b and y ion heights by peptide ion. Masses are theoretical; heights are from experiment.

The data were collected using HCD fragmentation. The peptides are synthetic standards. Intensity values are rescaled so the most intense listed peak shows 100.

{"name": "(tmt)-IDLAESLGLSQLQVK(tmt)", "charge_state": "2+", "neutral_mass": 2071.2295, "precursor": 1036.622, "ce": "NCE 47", "ions": {"343.254": [22, "b1"],"376.276": [31, "y1"],"458.281": [100, "b2"],"475.344": [11, "y2"],"571.365": [25, "b3"],"603.403": [5, "y3"],"642.402": [19, "b4"],"716.487": [2, "y4"],"771.445": [15, "b5"],"858.477": [11, "b6"],"971.561": [2, "b7"],"1028.583": [6, "b8"],"1141.667": [1, "b9"]}}

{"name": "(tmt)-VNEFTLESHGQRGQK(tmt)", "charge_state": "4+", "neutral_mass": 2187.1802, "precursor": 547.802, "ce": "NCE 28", "ions": {"329.239": [2, "b1"],"347.203": [16, "y7 3+"],"359.232": [1, "y4 2+"],"376.214": [24, "y8 3+"],"376.276": [7, "y1"],"419.228": [10, "y9 3+"],"423.261": [5, "y5 2+"],"443.282": [7, "b2"],"451.772": [45, "y6 2+"],"456.923": [26, "y10 3+"],"490.606": [16, "y11 3+"],"520.302": [56, "y7 2+"],"539.628": [7, "y12 3+"],"561.356": [3, "y3"],"563.818": [100, "y8 2+"],"572.324": [52, "b3"],"604.978": [2, "b14 3+"],"620.657": [2, "y14 3+"],"628.339": [99, "y9 2+"],"643.833": [4, "b9 2+"],"672.343": [2, "b10 2+"],"684.881": [51, "y10 2+"],"719.393": [20, "b4"],"735.405": [35, "y11 2+"],"808.939": [2, "y12 2+"],"820.440": [27, "b5"],"933.524": [7, "b6"],"1062.567": [4, "b7"],"1149.599": [2, "b8"]}}

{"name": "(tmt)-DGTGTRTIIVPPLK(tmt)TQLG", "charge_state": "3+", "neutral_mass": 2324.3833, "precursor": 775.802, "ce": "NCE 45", "ions": {"345.197": [92, "b1"],"402.219": [21, "b2"],"409.222": [60, "b6 2+"],"459.746": [51, "b7 2+"],"503.266": [24, "b3"],"516.288": [70, "b8 2+"],"541.842": [13, "y8 2+"],"560.288": [37, "b4"],"572.830": [100, "b9 2+"],"622.364": [64, "b10 2+"],"661.335": [32, "b5"],"670.890": [48, "b11 2+"],"719.417": [12, "b12 2+"],"775.488": [35, "y5"],"985.624": [45, "y7"],"1082.677": [67, "y8"],"1144.652": [21, "b9"],"1243.721": [17, "b10"]}}

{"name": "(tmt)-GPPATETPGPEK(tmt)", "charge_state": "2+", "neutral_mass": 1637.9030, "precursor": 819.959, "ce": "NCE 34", "ions": {"287.192": [42, "b1"],"376.276": [33, "y1"],"384.244": [11, "b2"],"552.334": [16, "b4"],"602.371": [19, "y3"],"628.340": [3, "y10 2+"],"653.382": [13, "b5"],"659.393": [11, "y4"],"676.867": [75, "y11 2+"],"756.445": [100, "y5"],"782.425": [37, "b6"],"857.493": [26, "y6"],"883.472": [45, "b7"],"986.536": [9, "y7"],"1037.547": [7, "b9"],"1087.583": [12, "y8"],"1158.620": [3, "y9"],"1255.673": [10, "y10"],"1263.642": [8, "b11"],"1352.726": [15, "y11"]}}

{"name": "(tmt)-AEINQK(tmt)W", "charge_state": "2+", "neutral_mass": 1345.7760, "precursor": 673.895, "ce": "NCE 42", "ions": {"301.207": [32, "b1"],"430.250": [100, "b2"],"543.334": [31, "b3"],"562.355": [30, "y2"],"571.850": [14, "b6 2+"],"657.377": [39, "b4"],"690.414": [11, "y3"],"785.435": [29, "b5"],"804.457": [20, "y4"],"917.541": [12, "y5"]}}

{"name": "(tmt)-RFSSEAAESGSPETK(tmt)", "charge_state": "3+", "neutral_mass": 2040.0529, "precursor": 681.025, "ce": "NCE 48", "ions": {"193.639": [21, "b1 2+"],"267.173": [9, "b2 2+"],"310.690": [7, "b3 2+"],"352.213": [2, "y4 2+"],"354.206": [19, "b4 2+"],"376.276": [80, "y1"],"386.271": [40, "b1"],"395.729": [13, "y5 2+"],"418.727": [100, "b5 2+"],"454.245": [31, "b6 2+"],"477.323": [95, "y2"],"489.764": [9, "b7 2+"],"533.340": [4, "b2"],"554.285": [6, "b8 2+"],"606.366": [43, "y3"],"620.372": [8, "b3"],"703.419": [17, "y4"],"707.404": [17, "b4"],"790.451": [9, "y5"],"836.446": [66, "b5"],"907.484": [22, "b6"],"934.504": [5, "y7"],"978.521": [4, "b7"],"1063.547": [3, "y8"],"1107.563": [2, "b8"]}}

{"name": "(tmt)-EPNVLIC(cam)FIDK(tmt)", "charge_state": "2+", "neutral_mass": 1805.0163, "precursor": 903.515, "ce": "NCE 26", "ions": {"359.213": [100, "b1"],"376.276": [88, "y1"],"456.266": [2, "b2"],"491.303": [16, "y2"],"570.308": [6, "b3"],"604.387": [9, "y3"],"669.377": [20, "b4"],"724.413": [30, "y10 2+"],"751.455": [9, "y4"],"782.461": [24, "b5"],"895.545": [47, "b6"],"911.486": [35, "y5"],"1024.570": [22, "y6"],"1055.576": [7, "b7"],"1137.654": [24, "y7"],"1202.644": [6, "b8"],"1236.722": [4, "y8"],"1315.728": [10, "b9"],"1350.765": [2, "y9"],"1430.755": [47, "b10"],"1447.818": [71, "y10"]}}

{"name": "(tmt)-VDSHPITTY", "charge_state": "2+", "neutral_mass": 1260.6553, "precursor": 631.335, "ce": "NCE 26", "ions": {"182.081": [4, "y1"],"283.129": [4, "y2"],"329.239": [1, "b1"],"334.682": [18, "b4 2+"],"383.208": [16, "b5 2+"],"384.177": [9, "y3"],"439.750": [76, "b6 2+"],"444.266": [14, "b2"],"490.274": [57, "b7 2+"],"531.298": [8, "b3"],"540.798": [24, "b8 2+"],"594.313": [40, "y5"],"668.357": [100, "b4"],"765.409": [2, "b5"],"818.404": [5, "y7"],"878.493": [23, "b6"],"979.541": [2, "b7"]}}

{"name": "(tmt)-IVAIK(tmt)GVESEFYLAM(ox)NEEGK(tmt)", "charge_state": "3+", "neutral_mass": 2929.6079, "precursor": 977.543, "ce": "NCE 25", "ions": {"343.254": [16, "b1"],"376.276": [13, "y1"],"433.297": [30, "y2"],"442.323": [5, "b2"],"492.355": [15, "b5 2+"],"512.253": [7, "y7 2+"],"513.360": [5, "b3"],"520.865": [4, "b6 2+"],"562.340": [29, "y3"],"568.795": [5, "y8 2+"],"570.399": [16, "b7 2+"],"626.444": [6, "b4"],"634.921": [33, "b8 2+"],"650.326": [3, "y9 2+"],"678.437": [8, "b9 2+"],"691.382": [15, "y4"],"723.860": [4, "y10 2+"],"742.958": [38, "b10 2+"],"788.382": [3, "y11 2+"],"805.425": [34, "y5"],"816.492": [41, "b11 2+"],"898.024": [72, "b12 2+"],"952.461": [37, "y6"],"954.566": [100, "b13 2+"],"990.085": [81, "b14 2+"],"1023.498": [52, "y7"],"1063.602": [30, "b15 2+"],"1120.624": [14, "b16 2+"],"1136.582": [27, "y8"],"1139.792": [4, "b7"],"1185.145": [24, "b17 2+"],"1209.635": [5, "y17 2+"],"1245.154": [7, "y18 2+"],"1249.666": [24, "b18 2+"],"1294.688": [13, "y19 2+"],"1299.645": [14, "y9"],"1446.714": [6, "y10"],"1631.977": [5, "b11"],"1662.788": [6, "y12"],"1791.831": [5, "y13"],"1795.041": [3, "b12"]}}

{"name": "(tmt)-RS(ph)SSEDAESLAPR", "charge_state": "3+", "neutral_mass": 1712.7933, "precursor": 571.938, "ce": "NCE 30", "ions": {"175.119": [13, "y1"],"193.639": [3, "b1 2+"],"228.650": [3, "y4 2+"],"272.172": [16, "y2"],"277.138": [31, "b2 2+"],"320.654": [4, "b3 2+"],"343.209": [19, "y3"],"364.171": [8, "b4 2+"],"386.271": [1, "b1"],"428.692": [33, "b5 2+"],"456.293": [15, "y4"],"486.205": [100, "b6 2+"],"521.724": [26, "b7 2+"],"537.757": [3, "y10 2+"],"543.325": [45, "y5"],"553.270": [2, "b2"],"581.273": [3, "y11 2+"],"586.245": [37, "b8 2+"],"629.761": [9, "b9 2+"],"672.367": [17, "y6"],"686.303": [5, "b10 2+"],"721.822": [8, "b11 2+"],"743.405": [34, "y7"],"858.432": [18, "y8"],"987.474": [8, "y9"],"1074.506": [4, "y10"],"1161.538": [7, "y11"]}}

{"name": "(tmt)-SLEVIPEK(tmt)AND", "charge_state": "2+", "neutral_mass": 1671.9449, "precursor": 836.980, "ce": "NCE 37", "ions": {"317.202": [36, "b1"],"430.286": [21, "b2"],"451.743": [2, "y6 2+"],"559.329": [96, "b3"],"658.397": [95, "b4"],"676.383": [22, "y4"],"677.921": [19, "b8 2+"],"713.440": [9, "b9 2+"],"770.461": [17, "b10 2+"],"771.481": [64, "b5"],"805.425": [6, "y5"],"868.534": [1, "b6"],"902.478": [100, "y6"],"997.577": [6, "b7"],"1015.562": [18, "y7"],"1114.631": [8, "y8"],"1243.673": [5, "y9"],"1356.757": [4, "y10"]}}

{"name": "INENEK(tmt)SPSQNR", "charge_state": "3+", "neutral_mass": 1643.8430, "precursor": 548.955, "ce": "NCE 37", "ions": {"175.119": [12, "y1"],"228.134": [26, "b2"],"289.162": [4, "y2"],"301.156": [6, "y5 2+"],"357.177": [6, "b3"],"417.220": [5, "y3"],"504.252": [12, "y4"],"523.301": [36, "y7 2+"],"587.823": [22, "y8 2+"],"601.305": [73, "y5"],"644.844": [56, "y9 2+"],"688.337": [38, "y6"],"709.365": [72, "y10 2+"],"766.387": [100, "y11 2+"]}}